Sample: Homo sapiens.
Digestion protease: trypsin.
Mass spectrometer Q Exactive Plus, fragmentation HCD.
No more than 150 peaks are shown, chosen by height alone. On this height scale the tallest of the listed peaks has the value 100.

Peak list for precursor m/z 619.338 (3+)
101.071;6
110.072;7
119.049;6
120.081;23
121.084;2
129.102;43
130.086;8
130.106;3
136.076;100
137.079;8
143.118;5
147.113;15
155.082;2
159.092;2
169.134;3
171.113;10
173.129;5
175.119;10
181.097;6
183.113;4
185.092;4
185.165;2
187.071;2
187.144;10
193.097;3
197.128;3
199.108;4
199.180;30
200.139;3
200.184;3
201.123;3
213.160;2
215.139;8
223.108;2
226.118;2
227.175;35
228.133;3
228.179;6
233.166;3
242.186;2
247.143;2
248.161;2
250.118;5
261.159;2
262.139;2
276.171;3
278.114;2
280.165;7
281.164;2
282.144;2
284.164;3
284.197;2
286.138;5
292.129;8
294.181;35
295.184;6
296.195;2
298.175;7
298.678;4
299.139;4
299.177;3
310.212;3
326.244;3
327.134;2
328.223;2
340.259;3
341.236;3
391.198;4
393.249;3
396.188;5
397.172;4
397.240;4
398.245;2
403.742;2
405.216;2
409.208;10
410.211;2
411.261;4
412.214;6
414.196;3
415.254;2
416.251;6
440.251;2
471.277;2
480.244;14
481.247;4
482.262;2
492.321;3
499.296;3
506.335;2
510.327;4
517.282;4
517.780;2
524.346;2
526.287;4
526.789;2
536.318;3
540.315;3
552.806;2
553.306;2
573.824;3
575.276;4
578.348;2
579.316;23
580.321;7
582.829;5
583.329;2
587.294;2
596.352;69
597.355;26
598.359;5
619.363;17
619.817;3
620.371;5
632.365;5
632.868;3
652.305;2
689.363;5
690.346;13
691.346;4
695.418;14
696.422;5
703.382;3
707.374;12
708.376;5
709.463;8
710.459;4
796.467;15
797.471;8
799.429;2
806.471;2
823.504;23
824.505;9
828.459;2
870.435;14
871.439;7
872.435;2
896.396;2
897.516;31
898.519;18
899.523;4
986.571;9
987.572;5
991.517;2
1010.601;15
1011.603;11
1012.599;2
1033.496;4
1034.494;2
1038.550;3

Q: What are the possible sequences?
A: LGIKPSINYYQVADFK, probability 99%

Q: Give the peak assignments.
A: 101.071 [imm. Q], 120.081 [imm. F], 121.084 [imm. F M+1], 129.102 [y1-18], 130.086 [y1-17], 130.106 [y1-18 M+1], 136.076 [imm. Y], 137.079 [imm. Y M+1], 143.118 [a2], 147.113 [y1], 171.113 [b2], 276.171 [y2-18], 280.165 [internal-PSI-18], 284.197 [b3], 286.138 [internal-VAD], 294.181 [y2], 295.184 [y2 M+1], 298.175 [internal-PSI], 299.177 [internal-PSI M+1], 391.198 [y3-18], 403.742 [b8-17(2+)], 409.208 [y3], 410.211 [y3 M+1], 414.196 [internal-QVAD], 480.244 [y4], 481.247 [y4 M+1], 492.321 [b5-17], 579.316 [y5], 580.321 [y5 M+1], 689.363 [y6-18], 690.346 [y6-17], 691.346 [y6-17 M+1], 707.374 [y6], 708.376 [y6 M+1], 709.463 [b7], 806.471 [b8-17], 823.504 [b8], 824.505 [b8 M+1], 870.435 [y7], 871.439 [y7 M+1], 872.435 [y7 M+2], 986.571 [b9], 987.572 [b9 M+1], 1033.496 [y8], 1034.494 [y8 M+1]
Probable co-eluting peptide: ILITTVPPNLR/2 at m/z 618.89, with 175.119 [y1], 227.175 [b2], 340.259 [b3], 499.296 [y4], 596.352 [y5], 695.418 [y6], 796.467 [y7], 897.516 [y8], 1010.601 [y9]